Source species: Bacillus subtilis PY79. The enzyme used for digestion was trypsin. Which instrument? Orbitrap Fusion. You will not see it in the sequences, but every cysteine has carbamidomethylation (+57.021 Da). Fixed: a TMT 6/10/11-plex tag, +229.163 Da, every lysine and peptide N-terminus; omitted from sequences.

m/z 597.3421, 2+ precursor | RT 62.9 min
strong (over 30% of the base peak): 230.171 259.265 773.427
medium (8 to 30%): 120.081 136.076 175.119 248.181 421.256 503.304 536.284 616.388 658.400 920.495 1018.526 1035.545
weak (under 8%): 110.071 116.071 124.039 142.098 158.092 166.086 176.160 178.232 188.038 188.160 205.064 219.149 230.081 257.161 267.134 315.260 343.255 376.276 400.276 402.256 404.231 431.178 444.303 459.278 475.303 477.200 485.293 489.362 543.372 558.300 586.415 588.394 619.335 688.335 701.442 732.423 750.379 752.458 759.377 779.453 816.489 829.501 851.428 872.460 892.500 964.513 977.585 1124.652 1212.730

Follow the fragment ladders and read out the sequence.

Neutral mass 1192.670 Da (precursor m/z 597.3421, 2+).

We read the y series from the C-terminus, starting from water plus a proton (19.018):
y1 175.119: +156.101 = R
y3 421.256: +246.137 = a gap (could be F + V, in either order)
y4 536.284: +115.028 = D
y6 750.379: +214.095 = a gap (could be D + V, in either order)
y7 851.428: +101.049 = T
End of the y ladder to MH+: 342.25 = L/I with the terminal +229.16

The b ions, taken from the N-terminus, build up from a proton (1.007):
b1 343.255: +342.248 = L/I with the terminal +229.16
b2 444.303: +101.048 = T
b3 543.372: +99.069 = V
b4 658.400: +115.028 = D
b5 773.427: +115.027 = D
b6 920.495: +147.068 = F
Step from the last b ion to MH+ less water: 255.17 = a gap (could be R + V, in either order)

Joining the ladders at b 920.495 and y 175.119: 99.07 = V

matched_peptide = LTVDDFVR; calculated_mass = 1192.665 Da. These steps cannot tell L from I.

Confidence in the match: secure, 99%
Annotated peaks: 120.08 (imm. F), 158.09 (y1-NH3), 175.12 (y1), 230.17 (cleaved tag), 257.16 (y2-NH3), 315.26 (a1), 343.26 (b1), 404.23 (y3-NH3), 421.26 (y3), 431.18 (int. TVDD), 444.30 (b2), 477.20 (int. VDDF), 536.28 (y4), 543.37 (b3), 658.40 (b4), 750.38 (y6), 773.43 (b5), 851.43 (y7), 892.50 (a6), 920.50 (b6)